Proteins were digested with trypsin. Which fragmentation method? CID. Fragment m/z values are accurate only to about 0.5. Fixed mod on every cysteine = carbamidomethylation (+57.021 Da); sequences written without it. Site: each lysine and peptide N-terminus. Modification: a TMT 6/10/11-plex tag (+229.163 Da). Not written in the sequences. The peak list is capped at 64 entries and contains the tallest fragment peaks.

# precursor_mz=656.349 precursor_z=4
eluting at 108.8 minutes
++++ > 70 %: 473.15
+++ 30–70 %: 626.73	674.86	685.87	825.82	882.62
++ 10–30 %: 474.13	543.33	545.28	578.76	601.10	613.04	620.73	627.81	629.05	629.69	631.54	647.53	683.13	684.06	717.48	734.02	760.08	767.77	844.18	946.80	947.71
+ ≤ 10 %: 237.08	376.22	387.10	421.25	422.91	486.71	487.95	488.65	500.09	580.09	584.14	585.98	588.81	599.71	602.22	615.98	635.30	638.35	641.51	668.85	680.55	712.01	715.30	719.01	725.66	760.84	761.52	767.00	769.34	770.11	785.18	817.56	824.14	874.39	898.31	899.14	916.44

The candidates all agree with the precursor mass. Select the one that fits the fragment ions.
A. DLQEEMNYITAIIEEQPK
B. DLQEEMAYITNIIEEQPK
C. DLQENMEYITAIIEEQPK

A
For the b and y ions, the match counts are 14 for A, 10 for B and 12 for C.

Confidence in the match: firm, 99%
Annotation: 376.22 is y1; 473.15 is y2; 601.10 is y3; 543.33 is y7(2+); 578.76 is y8(2+); 629.69 is y9(2+); 685.87 is y10(2+); 767.77 is y11(2+); 715.30 is b4; 844.18 is b5; 626.73 is b8(2+); 683.13 is b9(2+); 734.02 is b10(2+); 769.34 is b11(2+); 825.82 is b12(2+); 882.62 is b13(2+); 946.80 is b14(2+); 584.14 is y3-NH3; 474.13 is y2 iso1; 602.22 is y3 iso1